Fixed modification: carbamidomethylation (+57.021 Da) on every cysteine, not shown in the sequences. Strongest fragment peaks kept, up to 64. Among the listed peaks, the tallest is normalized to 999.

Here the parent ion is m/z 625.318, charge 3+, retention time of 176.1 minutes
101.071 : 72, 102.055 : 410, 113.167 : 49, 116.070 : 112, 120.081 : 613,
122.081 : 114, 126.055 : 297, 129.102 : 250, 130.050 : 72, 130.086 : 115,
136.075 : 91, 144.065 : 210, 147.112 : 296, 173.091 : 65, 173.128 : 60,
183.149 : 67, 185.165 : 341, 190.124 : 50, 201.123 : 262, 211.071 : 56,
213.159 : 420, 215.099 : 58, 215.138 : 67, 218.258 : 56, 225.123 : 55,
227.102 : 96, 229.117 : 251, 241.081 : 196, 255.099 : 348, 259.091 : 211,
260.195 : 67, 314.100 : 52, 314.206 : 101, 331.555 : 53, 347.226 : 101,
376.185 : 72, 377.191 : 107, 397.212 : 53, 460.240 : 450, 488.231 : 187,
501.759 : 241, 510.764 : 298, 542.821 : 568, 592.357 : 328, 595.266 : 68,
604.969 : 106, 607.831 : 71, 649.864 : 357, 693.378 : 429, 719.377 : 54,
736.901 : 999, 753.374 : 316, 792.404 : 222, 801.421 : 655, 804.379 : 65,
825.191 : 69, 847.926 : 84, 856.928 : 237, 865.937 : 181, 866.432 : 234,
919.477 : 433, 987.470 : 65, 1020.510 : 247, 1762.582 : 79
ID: [+42.0106]-TEESSDVPRELIESIK (99%)
Source protein: F-actin-uncapping protein LRRC16A (CARMIL1, Q5VZK9)
Location: 2-17
Protein's organism: Homo sapiens
Order not fixed by the main ion series: P8-E13
Marked peaks: 736.901 y13^2+ | 801.421 y14^2+ | 542.821 y9^2+ | 693.378 y12^2+ | 102.055 immonium E | 649.864 y11^2+ | 255.099 b2-H2O | 592.357 y10^2+ | 147.112 y1 | 201.123 int SI | 129.102 y1-H2O | 856.928 y15-H2O^2+ | 866.432 y15^2+ isotope | 792.404 y14-H2O^2+ | 259.091 int EE | 144.065 b1 | 241.081 int EE-H2O | 865.937 y15^2+ | 130.086 y1-NH3 | 116.070 a1 | 347.226 y3 | 260.195 y2 | 173.128 int SI-CO

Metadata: Sample: Homo sapiens. The sample: material: colorectal tissue, microdissected cells (FFPE); clinical group: normal mucosa. Digestion enzyme: trypsin. Fragmentation by HCD.